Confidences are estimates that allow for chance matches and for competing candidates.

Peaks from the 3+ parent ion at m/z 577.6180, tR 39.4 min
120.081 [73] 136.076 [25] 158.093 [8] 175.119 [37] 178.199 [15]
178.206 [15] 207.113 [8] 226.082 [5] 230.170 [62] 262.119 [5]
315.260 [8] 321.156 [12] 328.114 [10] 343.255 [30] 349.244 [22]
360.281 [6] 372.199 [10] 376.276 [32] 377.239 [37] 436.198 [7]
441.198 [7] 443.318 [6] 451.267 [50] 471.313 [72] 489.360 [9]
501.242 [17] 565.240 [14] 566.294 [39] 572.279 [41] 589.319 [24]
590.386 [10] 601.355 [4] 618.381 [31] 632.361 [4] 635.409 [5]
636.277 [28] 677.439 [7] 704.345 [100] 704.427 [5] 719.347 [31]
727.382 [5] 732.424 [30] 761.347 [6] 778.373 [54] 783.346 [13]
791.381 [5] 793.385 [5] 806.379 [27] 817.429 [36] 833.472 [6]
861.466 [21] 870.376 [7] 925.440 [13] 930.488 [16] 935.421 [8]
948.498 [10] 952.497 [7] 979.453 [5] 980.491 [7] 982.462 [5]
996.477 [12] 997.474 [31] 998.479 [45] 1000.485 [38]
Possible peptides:
#1 (tmt)-IQFNESFAEM(ox)NR	99%
PTMs: a TMT 6/10/11-plex tag on the N-terminus and oxidation on M10 | Precursor mass error: +1.4 ppm | Explained intensity: 47% | Backbone bonds with an ion: 10 of 11 | Protein's organism: Mus musculus | Order not shown by the fragments: M10-N11
Fragment matches:
immonium F	120.081
y1-NH3	158.093
y1	175.119
intact tag	230.170
a1	315.260
b1	343.255
y3-CH4SO	372.199
y3	436.198
a2	443.318
b2	471.313
y4-CH4SO	501.242
y4	565.240
y5-CH4SO	572.279
a3	590.386
b3-NH3	601.355
b3	618.381
y5	636.277
a4	704.427
y6-CH4SO	719.347
b4	732.424
y6	783.346
y7-CH4SO	806.379
a5	833.472
b5	861.466
y7	870.376
b6-H2O	930.488
y8-CH4SO	935.421
b6	948.498

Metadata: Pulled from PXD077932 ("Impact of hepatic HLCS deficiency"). The specimen is from Mus musculus. Sample conditions: run type: fraction series; material: liver; genotype: Hlcs floxed; time: 24 h fasted; tmt mix: eGFP-injected control and iCre-injected Hlcs liver knockout; fraction: 1. Digestion was done with trypsin. Instrument and fragmentation method: Orbitrap Fusion Lumos, HCD.